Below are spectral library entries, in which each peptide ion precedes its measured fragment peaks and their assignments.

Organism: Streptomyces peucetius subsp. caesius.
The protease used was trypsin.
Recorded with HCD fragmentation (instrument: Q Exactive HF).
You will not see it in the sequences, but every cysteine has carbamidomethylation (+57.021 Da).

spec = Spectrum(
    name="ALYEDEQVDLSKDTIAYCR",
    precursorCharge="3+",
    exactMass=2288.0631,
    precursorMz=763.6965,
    data=[(175.119, 35.1, "y1"), (185.129, 78.0, "b2"), (202.087, 23.2), (204.135, 60.4), (231.116, 29.7), (244.093, 58.3), (245.076, 32.3, "int(ED)"), (249.161, 24.6), (265.118, 81.0, "int(YE-CO)"), (293.113, 55.0, "int(YE)"), (301.518, 31.5), (304.128, 28.7), (373.138, 40.8, "int(DEQ)"), (408.139, 38.9, "int(YED)"), (484.166, 23.7), (498.212, 47.3, "y3"), (569.250, 88.7, "y4"), (667.358, 31.3), (682.327, 26.1, "y5"), (721.355, 24.0), (760.385, 24.2), (783.386, 71.2, "y6"), (840.401, 25.2, "y14-H2O 2+"), (893.435, 37.5), (898.411, 97.5, "y7"), (906.924, 69.7, "y15 2+"), (968.467, 24.1), (971.446, 54.4, "y16 2+"), (1026.510, 50.5, "y8"), (1027.496, 28.2), (1029.519, 32.0), (1052.981, 48.7, "y17 2+"), (1086.555, 36.9), (1113.535, 100.0, "y9"), (1136.563, 86.3), (1137.551, 27.9), (1226.622, 54.5, "y10"), (1227.610, 37.3), (1341.649, 98.5, "y11"), (1440.703, 42.1, "y12")]
)
P(correct): 0.99